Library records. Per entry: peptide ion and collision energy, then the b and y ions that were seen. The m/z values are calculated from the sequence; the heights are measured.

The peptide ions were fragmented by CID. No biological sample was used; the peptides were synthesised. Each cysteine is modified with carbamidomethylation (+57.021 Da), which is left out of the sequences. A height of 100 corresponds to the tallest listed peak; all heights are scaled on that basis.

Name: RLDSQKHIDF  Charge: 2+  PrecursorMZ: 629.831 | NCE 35
<peaks>
489.78: 100 <b8^2+>
547.29: 76 <b9^2+>
728.40: 59 <b6>
531.26: 27 <y4>
385.22: 18 <b3>
874.44: 11 <y7>
865.46: 10 <b7>
600.31: 8 <b5>
433.24: 7 <b7^2+>
659.35: 3 <y5>
472.25: 2 <b4>
270.19: 2 <b2>
281.11: 2 <y2>
394.20: 2 <y3>
394.21: 2 <y6^2+>
978.55: 1 <b8>
989.47: 1 <y8>
495.24: 1 <y8^2+>
1102.55: 1 <y9>
551.78: 1 <y9^2+>
787.41: 1 <y6>
330.18: 1 <y5^2+>
1093.57: 1 <b9>
</peaks>

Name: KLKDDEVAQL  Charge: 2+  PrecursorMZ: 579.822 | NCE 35
<peaks>
514.27: 100 <b9^2+>
899.48: 77 <b8>
828.45: 60 <b7>
242.19: 39 <b2>
459.23: 22 <y8^2+>
260.16: 18 <y2>
600.34: 17 <b5>
729.38: 15 <b6>
331.20: 14 <y3>
1030.54: 13 <y9>
485.31: 13 <b4>
370.28: 12 <b3>
450.25: 12 <b8^2+>
917.46: 10 <y8>
559.31: 9 <y5>
414.73: 9 <b7^2+>
674.34: 5 <y6>
789.36: 4 <y7>
1027.54: 3 <b9>
430.27: 3 <y4>
365.19: 1 <b6^2+>
300.67: 1 <b5^2+>
</peaks>

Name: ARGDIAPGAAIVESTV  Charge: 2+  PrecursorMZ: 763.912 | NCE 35
<peaks>
584.32: 100 <b6>
943.51: 95 <y10>
993.55: 36 <b11>
611.33: 29 <b13^2+>
1092.62: 28 <b12>
705.37: 22 <b15^2+>
513.28: 19 <b5>
1014.55: 19 <y11>
880.46: 18 <b10>
809.43: 16 <b9>
654.85: 14 <b14^2+>
1221.66: 14 <b13>
546.81: 12 <b12^2+>
534.28: 11 <y5>
647.36: 10 <y6>
497.28: 7 <b11^2+>
400.19: 7 <b4>
718.40: 6 <y7>
435.21: 5 <y4>
1308.69: 5 <b14>
306.17: 2 <y3>
681.37: 2 <b7>
738.39: 2 <b8>
440.74: 2 <b10^2+>
846.46: 1 <y9>
1127.63: 1 <y12>
1299.68: 1 <y14>
219.13: 1 <y2>
789.44: 1 <y8>
405.22: 1 <b9^2+>
728.39: 1 <y15^2+>
228.15: 1 <b2>
285.17: 1 <b3>
1242.66: 1 <y13>
1409.74: 1 <b15>
369.70: 1 <b8^2+>
</peaks>

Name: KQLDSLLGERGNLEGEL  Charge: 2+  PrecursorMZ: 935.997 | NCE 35
<peaks>
870.45: 100 <b16^2+>
1386.72: 85 <y13>
777.42: 81 <b14^2+>
1073.52: 78 <y10>
1186.61: 42 <y11>
485.27: 39 <b4>
798.47: 33 <b7>
887.46: 32 <y8>
1614.83: 25 <y15>
712.90: 24 <b13^2+>
1501.75: 23 <y14>
984.54: 16 <b9>
685.39: 14 <b6>
1016.50: 12 <y9>
1140.64: 12 <b10>
1299.69: 10 <y12>
855.49: 9 <b8>
1424.79: 9 <b13>
656.35: 7 <b12^2+>
1311.70: 7 <b12>
560.29: 6 <y5>
650.35: 6 <y12^2+>
674.34: 6 <y6>
1197.66: 6 <b11>
1742.89: 4 <y16>
318.17: 4 <y3>
370.24: 4 <b3>
447.21: 4 <y4>
572.30: 3 <b5>
751.38: 3 <y14^2+>
599.33: 3 <b11^2+>
570.82: 2 <b10^2+>
731.36: 2 <y7>
537.26: 2 <y10^2+>
1553.83: 1 <b14>
428.25: 1 <b8^2+>
593.81: 1 <y11^2+>
1610.85: 1 <b15>
</peaks>

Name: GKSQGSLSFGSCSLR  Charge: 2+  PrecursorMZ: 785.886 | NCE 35
<peaks>
913.42: 100 <y8>
1170.56: 64 <y11>
679.32: 57 <y6>
826.39: 49 <y7>
1026.50: 34 <y9>
1385.65: 32 <y13>
1113.54: 31 <y10>
757.38: 25 <y14^2+>
658.35: 23 <b7>
1298.62: 23 <y12>
693.33: 22 <y13^2+>
892.45: 20 <b9>
745.38: 20 <b8>
622.30: 19 <y5>
535.27: 16 <y4>
1036.51: 11 <b11>
1396.65: 10 <b14>
557.27: 7 <y10^2+>
1196.54: 7 <b12>
457.21: 7 <y8^2+>
949.47: 6 <b10>
545.27: 6 <b6>
475.24: 4 <b10^2+>
288.20: 3 <y2>
642.29: 3 <b13^2+>
375.24: 3 <y3>
1283.57: 3 <b13>
373.20: 2 <b8^2+>
401.21: 2 <b4>
273.16: 2 <b3>
458.24: 1 <b5>
446.73: 1 <b9^2+>
</peaks>

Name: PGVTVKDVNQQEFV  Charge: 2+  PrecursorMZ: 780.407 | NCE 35
<peaks>
721.87: 100 <b13^2+>
648.33: 46 <b12^2+>
1038.56: 17 <b10>
454.27: 15 <b5>
796.46: 15 <b8>
1166.62: 14 <b11>
910.50: 14 <b9>
764.36: 13 <y6>
1106.55: 12 <y9>
582.36: 11 <b6>
697.39: 11 <b7>
583.81: 10 <b11^2+>
650.31: 8 <y5>
1295.66: 8 <b12>
522.26: 6 <y4>
1306.66: 4 <y11>
254.15: 4 <b3>
265.15: 4 <y2>
703.37: 3 <y12^2+>
1205.62: 3 <y10>
355.20: 2 <b4>
978.45: 2 <y8>
603.31: 2 <y10^2+>
394.20: 2 <y3>
863.43: 1 <y7>
653.84: 1 <y11^2+>
349.20: 1 <b7^2+>
1462.75: 1 <y13>
</peaks>

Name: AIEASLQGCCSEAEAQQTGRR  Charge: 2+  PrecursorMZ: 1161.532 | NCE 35
<peaks>
1004.95: 100 <y18^2+>
1016.52: 24 <y9>
816.44: 21 <y7>
1145.57: 11 <y10>
805.34: 10 <y14^2+>
1069.47: 7 <y19^2+>
925.92: 7 <y16^2+>
472.24: 6 <b5>
776.83: 4 <y13^2+>
1232.60: 4 <y11>
1506.62: 4 <b14>
869.37: 3 <y15^2+>
585.32: 3 <b6>
713.38: 3 <b7>
1833.77: 3 <b17>
1392.63: 3 <y12>
1306.54: 2 <b12>
930.43: 2 <b9>
1377.58: 2 <b13>
696.82: 2 <y12^2+>
1609.68: 2 <y14>
617.35: 2 <y5>
945.49: 2 <y8>
489.29: 2 <y4>
1126.01: 2 <y20^2+>
770.40: 2 <b8>
1577.66: 2 <b15>
745.41: 2 <y6>
1705.72: 1 <b16>
1090.47: 1 <b10>
1552.66: 1 <y13>
573.29: 1 <y10^2+>
1991.84: 1 <b19>
388.24: 1 <y3>
1074.48: 1 <b20^2+>
1177.50: 1 <b11>
1850.82: 1 <y16>
385.21: 1 <b4>
1934.82: 1 <b18>
1737.74: 1 <y15>
</peaks>

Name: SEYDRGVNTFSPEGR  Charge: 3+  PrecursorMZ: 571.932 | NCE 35
<peaks>
545.27: 100 <y5>
749.36: 90 <y13^2+>
458.24: 58 <y4>
628.78: 39 <b11^2+>
692.34: 22 <y6>
585.26: 18 <b10^2+>
217.08: 17 <b2>
807.36: 16 <b7>
454.22: 16 <y8^2+>
511.73: 14 <b9^2+>
741.83: 12 <b13^2+>
404.19: 10 <b7^2+>
667.83: 9 <y12^2+>
793.38: 9 <y7>
461.21: 8 <b8^2+>
229.62: 8 <y4^2+>
361.18: 7 <y3>
503.75: 7 <y9^2+>
397.20: 6 <y7^2+>
907.43: 6 <y8>
1022.45: 6 <b9>
232.14: 5 <y2>
921.41: 5 <b8>
495.17: 5 <b4>
1006.50: 5 <y9>
770.34: 4 <b14^2+>
380.15: 4 <b3>
708.29: 4 <b6>
677.31: 4 <b12^2+>
651.27: 3 <b5>
175.12: 3 <y1>
346.67: 3 <y6^2+>
532.26: 3 <y10^2+>
273.14: 3 <y5^2+>
1169.52: 2 <b10>
326.14: 2 <b5^2+>
1256.55: 1 <b11>
813.88: 1 <y14^2+>
181.10: 1 <y3^2+>
</peaks>

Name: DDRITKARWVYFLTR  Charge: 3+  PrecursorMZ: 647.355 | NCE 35
<peaks>
570.82: 100 <y8^2+>
777.45: 18 <y12^2+>
984.53: 10 <y7>
699.38: 9 <y5>
720.91: 8 <y11^2+>
883.47: 8 <b14^2+>
621.34: 8 <b10^2+>
832.95: 7 <b13^2+>
776.41: 5 <b12^2+>
478.77: 5 <b8^2+>
606.34: 4 <y9^2+>
798.45: 4 <y6>
536.32: 4 <y4>
500.25: 2 <b4>
387.16: 2 <b3>
601.29: 2 <b5>
389.25: 2 <y3>
670.39: 2 <y10^2+>
702.87: 2 <b11^2+>
729.39: 1 <b6>
800.43: 1 <b7>
400.72: 1 <b7^2+>
276.17: 1 <y2>
492.77: 1 <y7^2+>
855.50: 1 <y13^2+>
350.19: 1 <y5^2+>
399.73: 1 <y6^2+>
301.15: 1 <b5^2+>
231.06: 1 <b2>
365.20: 1 <b6^2+>
1142.61: 1 <b9>
956.53: 1 <b8>
195.13: 1 <y3^2+>
1140.63: 1 <y8>
1241.67: 1 <b10>
194.08: 1 <b3^2+>
</peaks>

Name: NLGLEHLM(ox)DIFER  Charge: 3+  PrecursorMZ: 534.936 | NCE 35
<peaks>
228.13: 100 <b2>
603.28: 67 <y9^2+>
679.34: 40 <y5>
659.83: 37 <y10^2+>
451.23: 34 <y3>
744.88: 31 <y12^2+>
285.16: 19 <b3>
398.24: 17 <b4>
564.31: 8 <y4>
576.79: 7 <b10^2+>
470.23: 7 <y7^2+>
520.25: 6 <b9^2+>
538.76: 6 <y8^2+>
413.69: 5 <y6^2+>
826.38: 5 <y6>
462.73: 4 <b8^2+>
175.12: 3 <y1>
304.16: 3 <y2>
226.12: 2 <y3^2+>
939.46: 2 <y7>
714.85: 2 <b12^2+>
664.34: 2 <b6>
389.22: 2 <b7^2+>
1039.49: 1 <b9>
777.43: 1 <b7>
527.28: 1 <b5>
282.66: 1 <y4^2+>
1076.52: 1 <y8>
340.17: 1 <y5^2+>
1152.57: 1 <b10>
924.46: 1 <b8>
332.67: 1 <b6^2+>
1205.56: 1 <y9>
</peaks>

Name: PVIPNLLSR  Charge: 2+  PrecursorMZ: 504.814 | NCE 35
<peaks>
699.41: 100 <y6>
812.50: 34 <y7>
197.13: 32 <b2>
310.21: 28 <b3>
406.75: 13 <y7^2+>
175.12: 4 <y1>
488.32: 4 <y4>
375.24: 3 <y3>
350.21: 2 <y6^2+>
262.15: 2 <y2>
634.39: 2 <b6>
911.57: 2 <y8>
747.48: 1 <b7>
602.36: 1 <y5>
521.31: 1 <b5>
834.51: 1 <b8>
456.29: 1 <y8^2+>
</peaks>